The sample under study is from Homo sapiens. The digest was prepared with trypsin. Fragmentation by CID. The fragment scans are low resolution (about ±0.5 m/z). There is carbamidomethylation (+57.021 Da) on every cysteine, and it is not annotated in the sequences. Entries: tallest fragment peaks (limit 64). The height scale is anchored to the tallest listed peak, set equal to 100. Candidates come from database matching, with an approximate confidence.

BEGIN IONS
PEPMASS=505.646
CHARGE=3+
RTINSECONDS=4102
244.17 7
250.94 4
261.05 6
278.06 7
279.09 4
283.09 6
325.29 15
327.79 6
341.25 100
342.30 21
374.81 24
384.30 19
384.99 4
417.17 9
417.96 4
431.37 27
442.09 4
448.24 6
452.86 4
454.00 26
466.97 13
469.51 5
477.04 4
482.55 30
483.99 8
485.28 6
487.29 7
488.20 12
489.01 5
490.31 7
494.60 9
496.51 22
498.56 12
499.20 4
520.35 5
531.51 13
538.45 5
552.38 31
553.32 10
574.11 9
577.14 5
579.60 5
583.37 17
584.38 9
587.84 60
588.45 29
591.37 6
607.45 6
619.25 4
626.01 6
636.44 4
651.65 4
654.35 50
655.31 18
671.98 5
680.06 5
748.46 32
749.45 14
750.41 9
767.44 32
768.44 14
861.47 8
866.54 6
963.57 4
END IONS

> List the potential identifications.
KNVPLPVIAELPPK (confident, 99%)

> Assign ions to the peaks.
y2: 244.17
y3: 341.25
y5: 583.37
y6: 654.35
y6++: 327.79
y7: 767.44
y7++: 384.30
y8: 866.54
y9: 963.57
y9++: 482.55
b5: 552.38
b7: 748.46
b7++: 374.81
b8: 861.47
b8++: 431.37
b9++: 466.97
b10++: 531.51
b6++ or b3-NH3: 325.29
b11++ or y11++: 587.84
b5 M+1: 553.32
y6 M+1: 655.31
b7 M+1: 749.45
y7 M+1: 768.44